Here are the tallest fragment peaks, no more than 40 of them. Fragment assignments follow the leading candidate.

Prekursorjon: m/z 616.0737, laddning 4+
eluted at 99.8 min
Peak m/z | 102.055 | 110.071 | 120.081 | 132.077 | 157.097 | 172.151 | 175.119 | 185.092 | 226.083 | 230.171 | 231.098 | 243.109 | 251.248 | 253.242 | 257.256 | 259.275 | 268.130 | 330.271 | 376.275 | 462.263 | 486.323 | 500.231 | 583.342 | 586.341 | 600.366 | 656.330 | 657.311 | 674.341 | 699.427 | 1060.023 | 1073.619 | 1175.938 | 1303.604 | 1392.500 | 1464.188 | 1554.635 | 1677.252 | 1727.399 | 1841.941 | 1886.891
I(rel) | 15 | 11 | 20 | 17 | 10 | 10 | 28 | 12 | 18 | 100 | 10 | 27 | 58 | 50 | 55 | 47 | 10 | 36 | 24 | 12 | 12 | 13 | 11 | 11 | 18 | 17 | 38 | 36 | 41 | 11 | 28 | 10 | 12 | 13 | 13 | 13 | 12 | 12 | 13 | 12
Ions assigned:
102.055  Imm-E
120.081  Imm-F
175.119  y1
226.083  b2-NH3
230.171  intact tag
243.109  b2
462.263  y3
500.231  int(PDMR)
583.342  b3-NH3
600.366  b3
656.330  y5-H2O
657.311  y5-NH3
674.341  y5
699.427  b4
1303.604  y11-NH3
Assignment: NQK[TMT6plex]VIEEAPSTFVDPDMRR
ID confidence: 0.90
Other possibilities: -
Matched intensity: 44%; Bonds covered: 6 of 18; Measured neutral mass: 2460.266 Da; Order taken from the database: N1-Q2, I5-D14, P15-D16, M17-R18

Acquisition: The sample comes from Mytilus galloprovincialis. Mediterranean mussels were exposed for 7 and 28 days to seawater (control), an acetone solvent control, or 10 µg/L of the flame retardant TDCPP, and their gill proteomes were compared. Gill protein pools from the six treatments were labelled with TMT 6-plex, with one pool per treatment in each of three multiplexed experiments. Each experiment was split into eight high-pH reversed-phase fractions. Conditions of this sample: run type: fraction series; material: gills; mixed conditions: control, solvent control (acetone) and TDCPP 10 µg/L at 7 and 28 days; extract: high pH reversed-phase peptide fraction; fraction: fraction 2. Digestion enzyme: trypsin. The measurements were made on LTQ Orbitrap Elite.